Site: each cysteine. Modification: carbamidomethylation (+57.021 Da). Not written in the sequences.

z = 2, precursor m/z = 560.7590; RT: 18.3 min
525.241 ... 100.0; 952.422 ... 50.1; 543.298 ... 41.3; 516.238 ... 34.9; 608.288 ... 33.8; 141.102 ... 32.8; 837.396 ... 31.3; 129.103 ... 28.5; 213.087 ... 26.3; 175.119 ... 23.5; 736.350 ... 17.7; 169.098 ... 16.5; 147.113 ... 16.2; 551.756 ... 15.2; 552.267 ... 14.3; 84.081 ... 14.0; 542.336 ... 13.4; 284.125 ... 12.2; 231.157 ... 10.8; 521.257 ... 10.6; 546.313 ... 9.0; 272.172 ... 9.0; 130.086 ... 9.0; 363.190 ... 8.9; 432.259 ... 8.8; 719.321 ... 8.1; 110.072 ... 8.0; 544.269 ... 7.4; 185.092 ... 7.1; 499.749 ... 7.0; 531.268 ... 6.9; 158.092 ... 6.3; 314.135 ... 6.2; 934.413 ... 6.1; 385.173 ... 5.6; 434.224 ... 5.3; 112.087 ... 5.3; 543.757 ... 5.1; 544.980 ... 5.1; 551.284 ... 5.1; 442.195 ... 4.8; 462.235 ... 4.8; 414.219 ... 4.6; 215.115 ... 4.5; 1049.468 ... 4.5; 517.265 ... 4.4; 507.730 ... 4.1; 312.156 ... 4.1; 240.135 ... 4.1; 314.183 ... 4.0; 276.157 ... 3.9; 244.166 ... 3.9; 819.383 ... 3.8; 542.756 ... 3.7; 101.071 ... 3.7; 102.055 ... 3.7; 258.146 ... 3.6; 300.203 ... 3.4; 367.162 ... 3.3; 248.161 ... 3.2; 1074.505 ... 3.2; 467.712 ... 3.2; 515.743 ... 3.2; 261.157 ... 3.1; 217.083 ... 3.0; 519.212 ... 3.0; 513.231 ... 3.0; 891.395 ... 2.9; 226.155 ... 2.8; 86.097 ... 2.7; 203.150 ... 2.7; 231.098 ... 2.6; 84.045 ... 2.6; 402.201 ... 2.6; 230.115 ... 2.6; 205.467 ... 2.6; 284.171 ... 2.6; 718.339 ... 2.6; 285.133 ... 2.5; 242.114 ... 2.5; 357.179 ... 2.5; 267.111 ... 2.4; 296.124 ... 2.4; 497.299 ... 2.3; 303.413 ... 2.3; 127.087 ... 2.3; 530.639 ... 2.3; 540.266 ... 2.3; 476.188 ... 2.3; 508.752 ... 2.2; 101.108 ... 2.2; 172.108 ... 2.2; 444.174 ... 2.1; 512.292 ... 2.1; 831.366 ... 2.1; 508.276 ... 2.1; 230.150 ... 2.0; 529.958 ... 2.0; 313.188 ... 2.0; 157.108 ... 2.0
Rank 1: APDTQSSASEK
Conf.: confident
PTMs: none
Chemical formula: C44H73N13O21
Error: -0.8 ppm
Matched intensity: 64%
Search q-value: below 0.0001
Neutral mass: 1119.503 Da
Identified fragments:
  525.241 y10++
  952.422 y9
  516.238 y10-H2O++
  608.288 y6
  141.102 a2
  837.396 y8
  129.103 y1-H2O
  213.087 internal-PD
  736.350 y7
  169.098 b2
  147.113 y1
  551.756 precursor-H2O++
  84.081 Imm-K-NH3
  284.125 b3
  521.257 y5
  130.086 y1-NH3
  363.190 y3
  719.321 y7-NH3
  185.092 internal-PD-CO
  314.135 internal-PDT
  934.413 y9-H2O
  385.173 b4
  434.224 y4
  442.195 internal-PDTQ
  1049.468 y10
  276.157 y2
  819.383 y8-H2O
  101.071 Imm-Q
  102.055 Imm-E
  258.146 y2-H2O
  367.162 b4-H2O
  467.712 y9-H2O++
  217.083 internal-DT
  513.231 b5
  84.045 Imm-E-H2O
  230.115 internal-TQ
  718.339 y7-H2O
  357.179 a4
  296.124 internal-PDT-H2O
  101.108 Imm-K

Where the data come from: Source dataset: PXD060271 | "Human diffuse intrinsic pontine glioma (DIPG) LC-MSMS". This sample is of Homo sapiens origin. Sample details: material: cells; extract: anti-Flag immunoprecipitation. Proteolysis was carried out with trypsin. Acquired on Q Exactive HF with HCD.